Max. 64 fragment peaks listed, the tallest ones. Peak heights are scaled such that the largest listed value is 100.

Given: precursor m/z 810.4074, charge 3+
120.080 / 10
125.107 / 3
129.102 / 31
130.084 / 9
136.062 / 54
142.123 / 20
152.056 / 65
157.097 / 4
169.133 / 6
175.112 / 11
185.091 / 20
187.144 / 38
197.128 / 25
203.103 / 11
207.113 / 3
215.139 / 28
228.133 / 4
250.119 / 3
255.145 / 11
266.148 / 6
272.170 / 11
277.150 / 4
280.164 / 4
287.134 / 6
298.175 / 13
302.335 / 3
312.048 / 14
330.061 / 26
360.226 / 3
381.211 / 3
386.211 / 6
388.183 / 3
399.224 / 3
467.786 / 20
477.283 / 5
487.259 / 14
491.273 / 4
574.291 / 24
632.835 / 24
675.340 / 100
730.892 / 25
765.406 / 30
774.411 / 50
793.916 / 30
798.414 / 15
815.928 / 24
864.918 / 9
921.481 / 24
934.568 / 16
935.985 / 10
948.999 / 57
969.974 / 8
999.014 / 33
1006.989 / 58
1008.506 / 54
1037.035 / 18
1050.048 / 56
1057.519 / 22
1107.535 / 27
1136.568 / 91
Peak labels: y2 +PR (272.170), y3 +N (386.211), y4 +T (487.259), y5 +S (574.291), y6 +T (675.340), y7 +V (774.411), y8 +F (921.481), y9 +S (1008.506), y11 +GA (1136.568), y12^2 +K (632.835), y14^2 +PV (730.892), y16^2 +TS[Phospho] (864.918), y19^2 +GQV (1006.989), y20^2 +T (1057.519), b2 +LT (215.139), y2-NH3 (255.145), y15-H3PO4^2 (765.406), y16-H3PO4^2 (815.928), y18-NH3^2 (969.974), b2-H2O (197.128), b3-H2O (298.175), b4-H2O (399.224), a2 (187.144), TT-H2O internal (185.091), TT internal (203.103), QV internal (228.133), TGQ internal (287.134), TTGQ internal (388.183), imm F (120.080)
Proposed sequence: LTTTGQVTS[Phospho]PVKGASFVTSTNPR, probability 0.98
Modifications: phosphorylation on S9
Formula: C101H170N29O38P
Matched intensity: 57%
Protein match: DNA ligase 3 (LIG3, P49916)
Residues: 202-224
Order not fixed by the main ion series: L1-T2, G5-V7, T8-S9, P10-V11, G13-A14, P22-R23

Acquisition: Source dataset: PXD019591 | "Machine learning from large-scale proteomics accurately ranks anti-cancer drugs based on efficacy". Derived from Homo sapiens. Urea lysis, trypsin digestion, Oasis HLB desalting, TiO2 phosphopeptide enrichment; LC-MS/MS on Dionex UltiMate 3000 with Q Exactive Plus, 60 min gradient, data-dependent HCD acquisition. Conditions of this sample: material: cancer cell line. The protease used was trypsin. Acquisition was done on Q Exactive Plus.